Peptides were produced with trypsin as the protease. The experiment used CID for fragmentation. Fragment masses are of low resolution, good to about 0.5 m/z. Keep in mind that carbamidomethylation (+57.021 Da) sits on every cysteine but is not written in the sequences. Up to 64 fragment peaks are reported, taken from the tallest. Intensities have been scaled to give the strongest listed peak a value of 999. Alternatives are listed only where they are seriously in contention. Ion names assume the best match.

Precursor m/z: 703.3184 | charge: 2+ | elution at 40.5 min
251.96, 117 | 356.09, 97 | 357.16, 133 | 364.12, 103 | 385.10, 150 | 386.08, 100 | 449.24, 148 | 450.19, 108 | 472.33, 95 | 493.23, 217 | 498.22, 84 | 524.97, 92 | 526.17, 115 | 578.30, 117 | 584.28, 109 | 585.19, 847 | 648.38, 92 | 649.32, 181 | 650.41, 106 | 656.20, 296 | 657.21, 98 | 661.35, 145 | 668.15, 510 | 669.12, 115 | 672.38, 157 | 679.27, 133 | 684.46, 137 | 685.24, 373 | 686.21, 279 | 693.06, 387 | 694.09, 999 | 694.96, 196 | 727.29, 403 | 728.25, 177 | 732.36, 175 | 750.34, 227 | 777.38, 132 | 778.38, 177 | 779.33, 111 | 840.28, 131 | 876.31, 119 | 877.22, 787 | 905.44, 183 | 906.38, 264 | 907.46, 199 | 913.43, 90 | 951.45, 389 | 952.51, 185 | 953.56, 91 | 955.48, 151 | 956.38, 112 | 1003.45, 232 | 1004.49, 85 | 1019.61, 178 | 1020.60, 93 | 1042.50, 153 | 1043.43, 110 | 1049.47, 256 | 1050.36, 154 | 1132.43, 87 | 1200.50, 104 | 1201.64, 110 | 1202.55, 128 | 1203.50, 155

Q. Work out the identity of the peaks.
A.
- y3 +CGK, 364.12
- y4 +E, 493.23
- y5 +Y, 656.20
- y6 +A, 727.29
- y7 +L, 840.28
- y8 +Y, 1003.45
- y9 +E, 1132.43
- y10 +A, 1203.50
- b6, 679.27
- b7 +A, 750.34
- b8 +Y, 913.43
- b9 +E, 1042.50
- b10 +C, 1202.55
- b4-18, 385.10
- b6-18, 661.35
- b7-18, 732.36
- parent-18^2, 694.09
- y5 M+1, 657.21
- y6 M+1, 728.25
- y8 M+1, 1004.49
- b9 M+1, 1043.43

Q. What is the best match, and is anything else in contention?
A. TTAEYLAYECGK
Match probability: 0.99

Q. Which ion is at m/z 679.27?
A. The peak at m/z 679.27 is b6: the first 6 residues (TTAEYL), charge 1+.

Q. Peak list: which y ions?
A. y3, y4, y5, y6, y7, y8, y9 and y10.

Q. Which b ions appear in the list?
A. b6, b7, b8, b9 and b10.

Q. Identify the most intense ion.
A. The peak at m/z 694.09 belongs to parent-18^2, i.e. the whole peptide after loss of water.